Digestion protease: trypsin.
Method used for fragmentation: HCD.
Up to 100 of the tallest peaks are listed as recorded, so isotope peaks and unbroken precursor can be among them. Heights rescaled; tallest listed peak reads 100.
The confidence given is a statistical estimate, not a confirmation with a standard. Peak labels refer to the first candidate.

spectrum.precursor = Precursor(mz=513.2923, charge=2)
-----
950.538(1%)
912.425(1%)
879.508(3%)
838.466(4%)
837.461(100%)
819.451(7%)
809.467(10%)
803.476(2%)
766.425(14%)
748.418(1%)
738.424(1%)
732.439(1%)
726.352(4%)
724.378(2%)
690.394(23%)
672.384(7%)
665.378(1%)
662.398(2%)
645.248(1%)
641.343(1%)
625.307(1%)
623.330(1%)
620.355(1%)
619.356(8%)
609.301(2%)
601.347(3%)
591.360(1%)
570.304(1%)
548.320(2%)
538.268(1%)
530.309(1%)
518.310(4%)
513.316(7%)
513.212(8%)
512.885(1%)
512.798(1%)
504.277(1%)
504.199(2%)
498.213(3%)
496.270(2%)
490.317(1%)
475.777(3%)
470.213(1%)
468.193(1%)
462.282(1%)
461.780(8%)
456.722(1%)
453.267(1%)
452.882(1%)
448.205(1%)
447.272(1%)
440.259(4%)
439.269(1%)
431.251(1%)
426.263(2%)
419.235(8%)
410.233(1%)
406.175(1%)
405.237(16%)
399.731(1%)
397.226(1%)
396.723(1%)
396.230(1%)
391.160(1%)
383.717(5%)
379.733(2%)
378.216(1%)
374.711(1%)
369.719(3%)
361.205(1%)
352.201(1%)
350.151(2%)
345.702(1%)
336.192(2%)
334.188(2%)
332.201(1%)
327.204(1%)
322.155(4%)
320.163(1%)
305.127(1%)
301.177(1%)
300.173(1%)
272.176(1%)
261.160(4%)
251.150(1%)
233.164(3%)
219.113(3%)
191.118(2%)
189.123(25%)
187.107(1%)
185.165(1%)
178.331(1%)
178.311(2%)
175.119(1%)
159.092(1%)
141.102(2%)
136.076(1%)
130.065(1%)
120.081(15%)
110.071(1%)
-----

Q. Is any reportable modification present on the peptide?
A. Modifications to report: none.

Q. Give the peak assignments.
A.
| m/z | ion |
|---|---|
| 189.12 | y2 |
| 336.19 | y3 |
| 518.31 | b5 |
| 619.36 | b6 |
| 690.39 | b7 |
| 345.70 | b7^2 |
| 837.46 | b8 |
| 419.24 | b8^2 |
| 950.54 | b9 |
| 475.78 | b9^2 |
| 601.35 | b6-18 |
| 672.38 | b7-18 |
| 819.45 | b8-18 |
| 410.23 | b8-18^2 |
| 141.10 | a2 |
| 490.32 | a5 |
| 591.36 | a6 |
| 662.40 | a7 |
| 809.47 | a8 |
| 191.12 | internal AF-28 |
| 219.11 | internal AF |
| 233.16 | internal FL-28 |
| 251.15 | internal HL |
| 261.16 | internal FL |
| 320.16 | internal TAF |
| 334.19 | internal PVH |
| 447.27 | internal PVHL |
| 548.32 | internal PVHLT |
| 110.07 | immonium H |
| 120.08 | immonium F |
| 620.36 | b6 isotope |
| 838.47 | b8 isotope |

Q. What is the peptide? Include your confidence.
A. APVHLTAFLG
Confidence in the match: confident

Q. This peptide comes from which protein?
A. BY PROTMAP: gi|342319576|gb|EGU11523.1| 60S ribosomal protein L3 [Rhodotorula glutinis ATCC 204091] (FGENESH: predicted gene_6.36, A0A0K3CE84, Rhodotorula toruloides), residues 88 to 97 (other genes whose proteins hold it: 3).